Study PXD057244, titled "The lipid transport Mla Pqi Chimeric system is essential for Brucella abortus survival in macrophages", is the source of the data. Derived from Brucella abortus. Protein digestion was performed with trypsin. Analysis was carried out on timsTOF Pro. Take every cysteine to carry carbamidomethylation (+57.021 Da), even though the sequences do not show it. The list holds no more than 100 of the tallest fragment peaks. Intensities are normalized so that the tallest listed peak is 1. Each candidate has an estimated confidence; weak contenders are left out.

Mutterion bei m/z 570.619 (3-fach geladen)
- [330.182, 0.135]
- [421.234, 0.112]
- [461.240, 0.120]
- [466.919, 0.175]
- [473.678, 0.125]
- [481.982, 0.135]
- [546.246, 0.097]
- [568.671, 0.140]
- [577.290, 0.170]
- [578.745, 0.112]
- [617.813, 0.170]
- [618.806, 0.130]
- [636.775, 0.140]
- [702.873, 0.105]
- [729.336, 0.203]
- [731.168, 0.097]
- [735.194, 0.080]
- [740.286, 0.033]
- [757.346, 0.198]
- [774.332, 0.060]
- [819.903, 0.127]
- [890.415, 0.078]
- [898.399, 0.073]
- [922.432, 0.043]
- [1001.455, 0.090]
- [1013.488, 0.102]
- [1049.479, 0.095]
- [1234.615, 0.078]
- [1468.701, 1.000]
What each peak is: {"1049.48": "y9", "1234.62": "y11", "617.81": "y11++", "1468.70": "y13", "819.90": "y15++"}
Match: AGISFGKDDM(ox)VIPESK (probable)
PTMs: oxidation on M10
Chemical formula: C74H120N18O26S
Calculated monoisotopic mass: 1708.8342 Da
Bond coverage: 4 of 15
Organism: Brucella abortus
Neutral mass: 1708.835 Da
Order not fixed by the main ion series: G2-I3, S4-F5, G6-K7, D8-K16